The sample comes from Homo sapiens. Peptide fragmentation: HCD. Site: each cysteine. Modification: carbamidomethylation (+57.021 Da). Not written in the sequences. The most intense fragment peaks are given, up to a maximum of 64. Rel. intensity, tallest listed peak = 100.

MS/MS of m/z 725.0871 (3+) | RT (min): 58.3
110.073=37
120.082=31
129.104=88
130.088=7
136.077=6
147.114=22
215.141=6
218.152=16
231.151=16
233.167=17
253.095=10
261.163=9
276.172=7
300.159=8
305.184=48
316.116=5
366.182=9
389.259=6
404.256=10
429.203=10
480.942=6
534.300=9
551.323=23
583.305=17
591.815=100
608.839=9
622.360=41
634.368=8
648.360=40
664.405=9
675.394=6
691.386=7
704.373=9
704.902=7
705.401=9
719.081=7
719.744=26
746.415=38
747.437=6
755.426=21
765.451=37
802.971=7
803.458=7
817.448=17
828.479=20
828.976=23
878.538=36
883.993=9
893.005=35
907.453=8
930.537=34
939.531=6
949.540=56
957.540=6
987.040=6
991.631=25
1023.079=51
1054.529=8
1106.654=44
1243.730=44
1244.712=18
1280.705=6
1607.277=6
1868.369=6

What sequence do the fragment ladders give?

With a charge of 3+, the precursor at m/z 725.0871 amounts to 2172.239 Da as a neutral molecule.

y series, read from the C-terminus, starting from water plus a proton (19.018):
y1 147.114: +128.096 = K
y2 218.152: +71.038 = A
y3 305.184: +87.032 = S
y4 404.256: +99.072 = V
y5 551.323: +147.067 = F
y6 664.405: +113.082 = L/I
y7 765.451: +101.046 = T
y8 878.538: +113.087 = L/I
y9 991.631: +113.093 = L/I
y10 1106.654: +115.023 = D
y11 1243.730: +137.076 = H
Intact peptide (MH+) less the final y ion: 929.52 = a gap, not read here

b ladder, starting at 1.007 for a proton, read from the N-terminus:
b2 276.172: +275.165 = possibly F + K (order not shown)
b3 389.259: +113.087 = L/I
b ion 704.373: +315.114 = possibly E + W (order not shown)
b ion 817.448: +113.075 = L/I
b ion 930.537: +113.089 = L/I

Partial sequence: [275.165 Da]L[315.114 Da]LLHDLLTLFVSAK. Any L could be I.

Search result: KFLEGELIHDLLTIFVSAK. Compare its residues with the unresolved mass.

275.165: KF, 275.163 by calculation
315.114: EGE, 315.107 by calculation
Calculated mass 2172.219 Da; observed 2172.239 Da.

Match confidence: 0.99
Identified fragments:
| m/z | ion |
|---|---|
| 110.07 | H immonium |
| 120.08 | F immonium |
| 129.10 | y1-H2O |
| 130.09 | y1-NH3 |
| 147.11 | y1 |
| 215.14 | internal-LT |
| 218.15 | y2 |
| 233.17 | internal-FL-CO |
| 253.10 | internal-HD |
| 261.16 | internal-FL |
| 276.17 | b2 |
| 300.16 | internal-LEG |
| 305.18 | y3 |
| 316.12 | internal-EGE |
| 366.18 | internal-IHD |
| 389.26 | b3 |
| 404.26 | y4 |
| 429.20 | internal-LEGE |
| 534.30 | b9++ |
| 551.32 | y5 |
| 583.31 | b10-NH3++ |
| 591.82 | b10++ |
| 622.36 | y11++ |
| 648.36 | b11++ |
| 664.41 | y6 |
| 704.37 | b6 |
| 704.90 | b12++ |
| 705.40 | b12++ isotope |
| 719.08 | prec-H2O+++ |
| 746.42 | b13-H2O++ |
| 747.44 | y7-H2O |
| 755.43 | b13++ |
| 765.45 | y7 |
| 802.97 | b14-H2O++ |
| 803.46 | b14-NH3++ |
| 817.45 | b7 |
| 828.48 | y15++ |
| 828.98 | y15++ isotope |
| 878.54 | y8 |
| 883.99 | y16-H2O++ |
| 893.01 | y16++ |
| 930.54 | b8 |
| 949.54 | y17++ |
| 991.63 | y9 |
| 1023.08 | y18++ |
| 1106.65 | y10 |
| 1243.73 | y11 |